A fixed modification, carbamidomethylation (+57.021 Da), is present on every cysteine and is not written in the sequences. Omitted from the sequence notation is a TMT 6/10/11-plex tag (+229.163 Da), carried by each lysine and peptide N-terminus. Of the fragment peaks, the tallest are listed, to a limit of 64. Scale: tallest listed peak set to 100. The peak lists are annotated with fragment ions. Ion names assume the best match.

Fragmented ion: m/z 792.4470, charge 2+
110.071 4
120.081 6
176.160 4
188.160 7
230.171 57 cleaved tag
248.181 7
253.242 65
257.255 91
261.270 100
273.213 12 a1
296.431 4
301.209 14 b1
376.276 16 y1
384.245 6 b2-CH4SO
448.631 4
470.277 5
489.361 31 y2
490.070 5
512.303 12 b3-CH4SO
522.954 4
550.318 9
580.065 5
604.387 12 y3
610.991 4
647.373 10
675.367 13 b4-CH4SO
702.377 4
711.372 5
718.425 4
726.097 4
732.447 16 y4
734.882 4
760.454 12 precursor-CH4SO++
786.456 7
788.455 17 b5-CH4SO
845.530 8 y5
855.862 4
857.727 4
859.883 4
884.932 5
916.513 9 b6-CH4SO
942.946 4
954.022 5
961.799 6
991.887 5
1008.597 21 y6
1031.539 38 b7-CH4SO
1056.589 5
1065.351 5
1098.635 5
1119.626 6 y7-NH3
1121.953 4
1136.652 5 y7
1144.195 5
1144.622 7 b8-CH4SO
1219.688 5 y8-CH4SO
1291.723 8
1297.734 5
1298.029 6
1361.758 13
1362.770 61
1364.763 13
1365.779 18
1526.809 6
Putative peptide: AM(+15.99)QYLQDLK (confidence 0.99)
Modifications: oxidation on M2 | Error: -0.0 ppm | Backbone bonds with an ion: 8 of 8 | Source protein: Actin-modulator (MGAL_10B092197A, A0A8B6E885) | Location: 220-228 | Residues the ladder does not order: none

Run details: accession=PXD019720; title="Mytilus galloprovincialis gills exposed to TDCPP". The sample analysed here came from Mytilus galloprovincialis. Recorded for this sample: run type: fraction series; material: gills; mixed conditions: control, solvent control (acetone) and TDCPP 10 µg/L at 7 and 28 days; extract: high pH reversed-phase peptide fraction; fraction: fraction 6. Proteins were cut into peptides with trypsin. The peptides were measured on LTQ Orbitrap Elite.